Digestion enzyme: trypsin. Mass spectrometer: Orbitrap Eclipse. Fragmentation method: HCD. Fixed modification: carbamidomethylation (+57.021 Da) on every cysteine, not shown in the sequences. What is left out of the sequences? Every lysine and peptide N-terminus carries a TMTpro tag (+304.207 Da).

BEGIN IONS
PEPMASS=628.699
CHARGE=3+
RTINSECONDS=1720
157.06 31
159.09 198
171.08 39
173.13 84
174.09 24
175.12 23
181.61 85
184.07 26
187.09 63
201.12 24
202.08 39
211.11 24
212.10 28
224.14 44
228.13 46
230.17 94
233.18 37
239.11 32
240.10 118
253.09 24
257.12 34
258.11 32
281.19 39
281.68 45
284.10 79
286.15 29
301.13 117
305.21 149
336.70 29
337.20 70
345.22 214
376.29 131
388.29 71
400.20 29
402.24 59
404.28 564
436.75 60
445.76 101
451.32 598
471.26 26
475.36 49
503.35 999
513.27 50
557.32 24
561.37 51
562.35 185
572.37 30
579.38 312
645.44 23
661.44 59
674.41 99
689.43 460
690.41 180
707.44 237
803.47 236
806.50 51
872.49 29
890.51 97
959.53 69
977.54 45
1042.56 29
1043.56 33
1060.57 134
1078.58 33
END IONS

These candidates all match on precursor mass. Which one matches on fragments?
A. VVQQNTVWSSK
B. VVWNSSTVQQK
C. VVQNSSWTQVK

B - VVWNSSTVQQK. b and y ion matches: 3 for A, 11 for B and 3 for C.

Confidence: 99%
Fragment matches:
| m/z | ion |
|---|---|
| 451.32 | y1 |
| 579.38 | y2 |
| 707.44 | y3 |
| 806.50 | y4 |
| 404.28 | b1 |
| 503.35 | b2 |
| 689.43 | b3 |
| 803.47 | b4 |
| 890.51 | b5 |
| 977.54 | b6 |
| 1078.58 | b7 |
| 561.37 | y2-H2O |
| 562.35 | y2-NH3 |
| 281.68 | y2-NH3++ |
| 690.41 | y3-NH3 |
| 872.49 | b5-H2O |
| 959.53 | b6-H2O |
| 1060.57 | b7-H2O |
| 376.29 | a1 |
| 475.36 | a2 |
| 661.44 | a3 |
| 173.13 | internal TV-CO |
| 174.09 | internal NS-CO |
| 184.07 | internal NS-H2O |
| 201.12 | internal TV |
| 202.08 | internal NS |
| 228.13 | internal VQ |
| 257.12 | internal QQ |
| 286.15 | internal VW |
| 301.13 | internal WN |
| 400.20 | internal VWN |
| 159.09 | imm(W) |
| 305.21 | tag ion |